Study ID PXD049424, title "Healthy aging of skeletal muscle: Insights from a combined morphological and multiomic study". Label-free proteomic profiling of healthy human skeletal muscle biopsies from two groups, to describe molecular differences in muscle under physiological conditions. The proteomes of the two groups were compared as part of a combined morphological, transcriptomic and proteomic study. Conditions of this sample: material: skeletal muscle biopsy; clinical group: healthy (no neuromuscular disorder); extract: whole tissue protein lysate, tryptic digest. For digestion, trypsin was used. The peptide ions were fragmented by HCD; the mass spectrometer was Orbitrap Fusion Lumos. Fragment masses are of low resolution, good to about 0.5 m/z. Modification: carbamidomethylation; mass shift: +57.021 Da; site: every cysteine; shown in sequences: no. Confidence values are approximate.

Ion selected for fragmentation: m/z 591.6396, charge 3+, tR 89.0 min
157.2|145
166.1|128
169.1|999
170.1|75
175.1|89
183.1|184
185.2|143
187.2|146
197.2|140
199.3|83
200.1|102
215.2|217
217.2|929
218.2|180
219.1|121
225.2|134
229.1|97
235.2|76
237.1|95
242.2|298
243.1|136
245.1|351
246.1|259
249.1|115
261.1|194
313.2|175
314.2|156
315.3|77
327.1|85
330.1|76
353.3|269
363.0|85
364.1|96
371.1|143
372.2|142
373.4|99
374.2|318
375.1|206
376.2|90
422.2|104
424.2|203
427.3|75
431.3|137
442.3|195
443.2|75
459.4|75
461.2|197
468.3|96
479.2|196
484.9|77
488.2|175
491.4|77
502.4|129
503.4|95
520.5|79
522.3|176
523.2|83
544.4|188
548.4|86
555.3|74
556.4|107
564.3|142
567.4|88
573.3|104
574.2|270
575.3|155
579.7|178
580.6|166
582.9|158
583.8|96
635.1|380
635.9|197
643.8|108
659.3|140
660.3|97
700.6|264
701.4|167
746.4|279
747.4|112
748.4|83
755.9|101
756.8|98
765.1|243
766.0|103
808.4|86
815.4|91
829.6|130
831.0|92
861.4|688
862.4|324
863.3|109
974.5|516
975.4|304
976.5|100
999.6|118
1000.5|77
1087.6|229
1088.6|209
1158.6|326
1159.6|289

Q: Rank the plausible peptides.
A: {"LMELQALIDSHFEAR": 0.99}

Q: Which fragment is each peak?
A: [(217.2, "a2"), (861.4, "y7"), (974.5, "y8"), (245.1, "b2"), (1158.6, "y10"), (862.4, "y7 M+1"), (374.2, "b3"), (975.4, "y8 M+1"), (1159.6, "y10 M+1"), (746.4, "y6"), (700.6, "y12 2+"), (765.1, "y13 2+"), (1087.6, "y9"), (544.4, "y9 2+"), (579.7, "y10 2+"), (522.3, "y4"), (157.2, "y1-H2O"), (659.3, "y5"), (431.3, "y7 2+"), (747.4, "y6 M+1"), (643.8, "y11 2+"), (229.1, "y2-NH3"), (175.1, "y1"), (523.2, "y4 M+1"), (330.1, "y5 2+")]

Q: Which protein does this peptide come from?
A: Troponin T, fast skeletal muscle (TNNT3, P45378), residues 79 to 93.

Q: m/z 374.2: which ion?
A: The annotation at m/z 374.2 is b3, which stands for the first 3 residues (LME), charge 1+.